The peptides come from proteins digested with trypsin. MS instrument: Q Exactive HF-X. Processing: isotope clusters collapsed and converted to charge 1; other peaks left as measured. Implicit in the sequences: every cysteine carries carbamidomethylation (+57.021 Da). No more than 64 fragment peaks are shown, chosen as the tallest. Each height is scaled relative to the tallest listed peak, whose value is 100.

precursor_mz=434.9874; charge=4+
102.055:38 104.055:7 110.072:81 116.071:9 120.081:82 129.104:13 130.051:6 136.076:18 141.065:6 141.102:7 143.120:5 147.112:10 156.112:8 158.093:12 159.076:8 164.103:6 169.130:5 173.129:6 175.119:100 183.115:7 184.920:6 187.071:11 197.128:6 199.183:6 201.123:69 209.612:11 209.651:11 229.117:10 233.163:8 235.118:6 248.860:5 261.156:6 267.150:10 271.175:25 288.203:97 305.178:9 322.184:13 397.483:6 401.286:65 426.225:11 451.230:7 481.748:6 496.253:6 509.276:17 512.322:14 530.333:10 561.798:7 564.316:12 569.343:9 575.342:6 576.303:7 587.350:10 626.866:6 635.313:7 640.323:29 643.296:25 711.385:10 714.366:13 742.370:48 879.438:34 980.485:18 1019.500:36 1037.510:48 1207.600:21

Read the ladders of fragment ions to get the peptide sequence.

The precursor at m/z 434.9874, charge 4+, has a neutral mass of 1735.920 Da.

From the C-terminus, the y series, with water plus one proton (19.018) as its origin:
y1 175.119: +156.101 = R
y2 288.203: +113.084 = L/I
y3 401.286: +113.083 = L/I
y4 530.333: +129.047 = E
y5 587.350: +57.017 = G
From the final y ion to the whole peptide (MH+): 1149.58 = an open gap

b series | from N-terminus | start H+ (1.007):
b? 643.296: +642.289 = an open gap
b? 742.370: +99.074 = V
b? 879.438: +137.068 = H
b? 980.485: +101.047 = T
b? 1037.510: +57.025 = G
b? 1207.600: +170.090 = tentatively A + V, or G + L/I, order unknown

From b 1037.510, y 587.350 and the neutral mass: 113.08 = L/I

Reading, N- to C-terminus: {642.289}VHTGLGELLR (unresolved stretches are given as masses). Mass does not tell L from I, so L stands for either.

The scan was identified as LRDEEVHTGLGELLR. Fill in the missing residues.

642.289 = LRDEE (calculated 642.297)
The whole peptide comes to 1735.922 Da, against 1735.920 measured.

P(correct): 0.99
Peak annotations: Imm-E (102.06), Imm-H (110.07), int(TG-H2O) (141.07), y1-NH3 (158.09), int(TG) (159.08), y1 (175.12), int(GE) (187.07), int(EV-CO) (201.12), int(EV) (229.12), y2-NH3 (271.18), y2 (288.20), y3 (401.29), b8-H2O²⁺ (481.75), b4-H2O (496.25), y4-H2O (512.32), y4 (530.33), y5-H2O (569.34), y5 (587.35), b5 (643.30), b6 (742.37), b7 (879.44), b8 (980.49), b9-H2O (1019.50), b9 (1037.51), b11 (1207.60)